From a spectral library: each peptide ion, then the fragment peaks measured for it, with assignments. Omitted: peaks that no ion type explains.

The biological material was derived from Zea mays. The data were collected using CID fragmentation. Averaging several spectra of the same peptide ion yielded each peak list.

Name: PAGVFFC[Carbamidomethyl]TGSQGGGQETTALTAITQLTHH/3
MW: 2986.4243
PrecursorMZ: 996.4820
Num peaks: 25
325.181 27 b4
394.176 15 y3
472.248 52 b5
507.258 25 y4
511.269 15 y9^2
567.810 29 y10^2
591.319 14 a6
619.314 69 b6
635.315 35 y5
736.362 100 y6
779.342 37 b7
849.445 84 y7
880.389 29 b8
918.453 21 y18^2
920.481 89 y8
990.465 31 precursor-H2O^3
1021.529 99 y9
1024.443 24 b10
1054.509 15 y21^2
1134.612 38 y10
1152.494 20 b11
1153.500 20 b11 iso1
1185.044 15 y23^2
1205.647 20 y11
1258.578 24 y24^2
Match probability: 99%

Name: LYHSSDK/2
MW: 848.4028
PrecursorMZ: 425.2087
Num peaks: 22
225.091 4 int. HS
244.127 5 y2-H2O
262.139 5 y2
273.127 8 int. YH-CO
287.129 15 y5^2
301.128 5 int. YH
349.159 6 y3
396.190 4 b3-H2O
414.207 21 b3
418.188 7 y4-H2O
427.149 39 int. HSSD
436.196 41 y4
437.194 12 y4 iso1
475.188 4 int. YHSS
555.244 11 y5-H2O
556.239 5 y5-NH3
573.256 100 y5
574.252 34 y5 iso1
575.265 19 y5 iso2
703.298 17 b6
718.297 6 y6-H2O
736.316 48 y6
Match probability: 99%